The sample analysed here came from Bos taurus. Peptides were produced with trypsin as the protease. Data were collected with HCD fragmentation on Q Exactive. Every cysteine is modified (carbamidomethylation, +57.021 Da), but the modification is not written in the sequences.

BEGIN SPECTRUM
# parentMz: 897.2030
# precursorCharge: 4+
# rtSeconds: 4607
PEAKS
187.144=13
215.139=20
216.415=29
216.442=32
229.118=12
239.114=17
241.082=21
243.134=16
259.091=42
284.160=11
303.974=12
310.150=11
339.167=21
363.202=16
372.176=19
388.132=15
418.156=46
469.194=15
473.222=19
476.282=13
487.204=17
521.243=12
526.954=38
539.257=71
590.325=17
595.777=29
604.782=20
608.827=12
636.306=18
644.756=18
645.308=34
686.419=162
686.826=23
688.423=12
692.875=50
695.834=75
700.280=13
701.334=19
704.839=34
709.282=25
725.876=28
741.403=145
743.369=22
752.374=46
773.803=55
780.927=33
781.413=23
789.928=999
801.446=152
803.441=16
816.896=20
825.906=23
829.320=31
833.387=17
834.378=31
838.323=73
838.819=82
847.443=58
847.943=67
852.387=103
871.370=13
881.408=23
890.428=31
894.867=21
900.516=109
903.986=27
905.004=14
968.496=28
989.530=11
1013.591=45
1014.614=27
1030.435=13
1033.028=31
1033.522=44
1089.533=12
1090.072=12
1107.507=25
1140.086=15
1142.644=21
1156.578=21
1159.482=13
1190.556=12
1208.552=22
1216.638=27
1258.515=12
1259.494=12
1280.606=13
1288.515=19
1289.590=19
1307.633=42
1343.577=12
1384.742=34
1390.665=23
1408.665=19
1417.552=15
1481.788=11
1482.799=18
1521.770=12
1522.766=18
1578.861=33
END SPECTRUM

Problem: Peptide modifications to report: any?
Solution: Modifications to report: none.

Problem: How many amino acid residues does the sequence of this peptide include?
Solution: 35 residues long.

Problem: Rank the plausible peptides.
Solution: THAAGTPSEPSATVTIEELDPPPAPTLTVDRESAK (prob. 99%)

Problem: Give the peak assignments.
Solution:
590.325: y5
1216.638: y11
608.827: y11++
1384.742: y13
692.875: y13++
1481.788: y14
741.403: y14++
1578.861: y15
789.928: y15++
526.954: y15+++
847.443: y16++
903.986: y17++
968.496: y18++
1033.028: y19++
1140.086: y21++
239.114: b2
310.150: b3
539.257: b6
636.306: b7
852.387: b9
1107.507: b12
1208.552: b13
604.782: b13++
1307.633: b14
1408.665: b15
704.839: b15++
1521.770: b16
825.906: b17++
890.428: b18++
780.927: y15-H2O++
781.413: y15-NH3++
521.243: b6-H2O
834.378: b9-H2O
1190.556: b13-H2O
595.777: b13-H2O++
645.308: b14-H2O++
1390.665: b15-H2O
695.834: b15-H2O++
752.374: b16-H2O++
816.896: b17-H2O++
881.408: b18-H2O++
187.144: int(TI-CO)
215.139: int(TI)
229.118: int(LD)
241.082: int(EE-H2O)
243.134: int(IE)
259.091: int(EE)
363.202: int(PPPA)
372.176: int(IEE)
473.222: int(TIEE)
487.204: int(EELD)
847.943: y16++ M+1
1033.522: y19++ M+1
1482.799: y14 M+1
1522.766: b16 M+1

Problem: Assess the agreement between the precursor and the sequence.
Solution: m/z (calc) = 897.2034; error = -0.5 ppm.

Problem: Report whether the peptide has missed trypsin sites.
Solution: 1, after R31.